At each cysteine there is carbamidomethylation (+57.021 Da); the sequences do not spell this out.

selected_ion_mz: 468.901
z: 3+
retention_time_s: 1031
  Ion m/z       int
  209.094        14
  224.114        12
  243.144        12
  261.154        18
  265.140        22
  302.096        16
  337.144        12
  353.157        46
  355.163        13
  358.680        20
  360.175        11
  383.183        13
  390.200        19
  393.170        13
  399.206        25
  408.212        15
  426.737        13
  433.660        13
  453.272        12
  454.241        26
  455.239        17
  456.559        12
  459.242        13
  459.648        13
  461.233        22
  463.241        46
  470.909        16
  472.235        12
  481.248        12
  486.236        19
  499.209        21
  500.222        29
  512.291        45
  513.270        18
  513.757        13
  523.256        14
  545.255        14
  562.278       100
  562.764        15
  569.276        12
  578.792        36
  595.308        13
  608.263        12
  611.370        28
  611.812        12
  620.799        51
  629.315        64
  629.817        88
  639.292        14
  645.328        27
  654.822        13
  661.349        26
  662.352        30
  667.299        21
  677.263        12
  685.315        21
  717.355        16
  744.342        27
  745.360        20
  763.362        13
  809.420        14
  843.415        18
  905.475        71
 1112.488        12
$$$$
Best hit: FTNHPFVTAENK
Reliability: very high, 99%
Chemical formula: C64H93N17O19 | Monoisotopic mass: 1403.6834 Da | Share of listed intensity explained: 44% | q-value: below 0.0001
Peak labels: [(243.144, "y(2)-18"), (261.154, "y(2)"), (353.157, "internal TNH"), (390.200, "y(3)"), (461.233, "y(4)"), (500.222, "b(4)"), (545.255, "y(5)-17"), (562.278, "y(5)"), (578.792, "y(10)^2"), (620.799, "b(11)-18^2"), (629.315, "y(11)^2"), (629.817, "y(11)^2 isotope"), (661.349, "y(6)"), (744.342, "b(6)"), (843.415, "b(7)"), (905.475, "y(8)")]

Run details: Sample from Flavobacterium sp. F52. Sample details: strain: DSM2064 (UW101); material: whole cells; medium: minimal A medium with xyloglucan. Cleaved with trypsin. Instrument of acquisition: Orbitrap Fusion.